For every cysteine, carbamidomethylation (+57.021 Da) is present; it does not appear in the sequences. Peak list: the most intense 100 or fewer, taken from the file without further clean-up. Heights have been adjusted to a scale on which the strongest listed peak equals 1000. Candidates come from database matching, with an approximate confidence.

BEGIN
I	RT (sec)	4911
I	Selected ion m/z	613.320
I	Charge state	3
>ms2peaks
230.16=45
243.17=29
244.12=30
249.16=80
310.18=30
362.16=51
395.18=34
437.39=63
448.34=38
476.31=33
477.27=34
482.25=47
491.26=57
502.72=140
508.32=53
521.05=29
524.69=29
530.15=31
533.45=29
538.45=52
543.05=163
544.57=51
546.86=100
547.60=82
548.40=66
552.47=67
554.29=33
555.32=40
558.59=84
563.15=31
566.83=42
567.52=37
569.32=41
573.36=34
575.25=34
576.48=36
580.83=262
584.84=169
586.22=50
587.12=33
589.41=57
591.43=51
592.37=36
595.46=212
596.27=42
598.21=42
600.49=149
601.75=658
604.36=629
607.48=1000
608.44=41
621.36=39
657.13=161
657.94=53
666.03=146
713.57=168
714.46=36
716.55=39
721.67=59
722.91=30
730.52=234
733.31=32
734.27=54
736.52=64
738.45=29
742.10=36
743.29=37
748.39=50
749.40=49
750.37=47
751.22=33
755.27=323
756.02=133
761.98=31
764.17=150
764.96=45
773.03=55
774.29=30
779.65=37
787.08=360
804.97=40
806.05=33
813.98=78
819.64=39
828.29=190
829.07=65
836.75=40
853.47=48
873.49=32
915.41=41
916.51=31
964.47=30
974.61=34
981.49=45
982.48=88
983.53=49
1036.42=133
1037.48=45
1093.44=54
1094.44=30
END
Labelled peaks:
395.18 y3
621.36 y5
736.52 y6
873.49 y7
974.61 y8
730.52 y12(2+)
787.08 y13(2+)
558.59 b14(3+)
543.05 b9-H2O(2+)
713.57 b12-H2O(2+)
764.17 b13-H2O(2+)
600.49 b10-H2O(2+) or y10-NH3(2+)
604.36 b5-H2O or y5-NH3
666.03 y11(2+) or b11(2+)
828.29 b14-H2O(2+) or b14-NH3(2+)
607.48 parent-H2O(3+)
Proposed sequence: QHLENELTHDIITKF (very high)
Elemental formula: C82H128N22O26 | From protein: Alpha-1-antitrypsin (SERPINA1, P01009) | Residues: 285-299 | Organism: Homo sapiens | Stretches of unproven order: Q1-H2, E4-L7, T13-K14

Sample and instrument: The sample derives from Homo sapiens. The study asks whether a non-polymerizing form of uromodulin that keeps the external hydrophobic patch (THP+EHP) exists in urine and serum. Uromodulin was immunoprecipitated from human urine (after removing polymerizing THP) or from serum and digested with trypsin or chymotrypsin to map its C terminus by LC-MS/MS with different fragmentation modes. Experimental condition: method: Orbitrap Fusion Lumos, chymotrypsin digest, CID. Protease for the digest: chymotrypsin. How were the ions fragmented? By CID. Low-resolution MS/MS; allow 0.5 m/z on fragment masses.